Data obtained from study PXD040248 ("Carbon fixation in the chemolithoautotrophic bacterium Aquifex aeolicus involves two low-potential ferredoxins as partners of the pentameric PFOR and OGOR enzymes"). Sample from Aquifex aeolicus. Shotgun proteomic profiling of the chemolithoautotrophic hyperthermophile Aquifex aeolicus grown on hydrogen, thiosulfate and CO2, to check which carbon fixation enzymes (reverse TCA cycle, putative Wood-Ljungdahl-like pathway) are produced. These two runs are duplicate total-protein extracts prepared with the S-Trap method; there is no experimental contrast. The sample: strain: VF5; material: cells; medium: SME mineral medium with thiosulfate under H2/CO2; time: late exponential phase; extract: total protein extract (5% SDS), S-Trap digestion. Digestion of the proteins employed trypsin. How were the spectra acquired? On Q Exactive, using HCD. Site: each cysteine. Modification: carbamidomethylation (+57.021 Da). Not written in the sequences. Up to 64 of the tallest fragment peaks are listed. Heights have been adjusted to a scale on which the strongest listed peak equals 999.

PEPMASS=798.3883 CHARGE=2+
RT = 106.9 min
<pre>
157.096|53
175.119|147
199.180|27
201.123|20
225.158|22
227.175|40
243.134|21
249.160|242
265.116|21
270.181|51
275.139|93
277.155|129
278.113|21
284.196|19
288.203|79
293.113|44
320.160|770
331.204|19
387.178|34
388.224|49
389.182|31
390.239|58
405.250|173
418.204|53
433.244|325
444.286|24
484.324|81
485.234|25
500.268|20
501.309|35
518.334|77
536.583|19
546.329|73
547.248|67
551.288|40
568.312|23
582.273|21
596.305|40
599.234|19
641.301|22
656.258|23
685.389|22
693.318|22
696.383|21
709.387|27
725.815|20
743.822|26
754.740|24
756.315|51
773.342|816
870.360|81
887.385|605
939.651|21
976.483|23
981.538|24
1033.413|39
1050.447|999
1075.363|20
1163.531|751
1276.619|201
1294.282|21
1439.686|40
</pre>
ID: GVYILYNPEENER (confidence 0.99)
PTMs: none
Molecular formula: C71H106N18O24
Calculated monoisotopic mass: 1594.7627 Da
Precursor error: -0.4 ppm
Protein's organism: Aquifex aeolicus
Order not shown by the fragments: G1-V2, P8-E9, N11-E12
Marked peaks: 157.096: b_2, 175.119: y_1, 199.180: internal IL-CO, 227.175: internal IL, 249.160: internal YI-CO, 277.155: internal YI, 278.113: internal YN, 320.160: b_3, 387.178: y_6++, 390.239: internal YIL, 405.250: a_4, 418.204: y_3, 433.244: b_4, 518.334: a_5, 546.329: b_5, 547.248: y_4, 582.273: y_9++, 599.234: internal PEENE, 709.387: b_6, 756.315: y_6-NH3, 773.342: y_6, 870.360: y_7-NH3, 887.385: y_7, 1033.413: y_8-NH3, 1050.447: y_8, 1163.531: y_9, 1276.619: y_10, 1439.686: y_11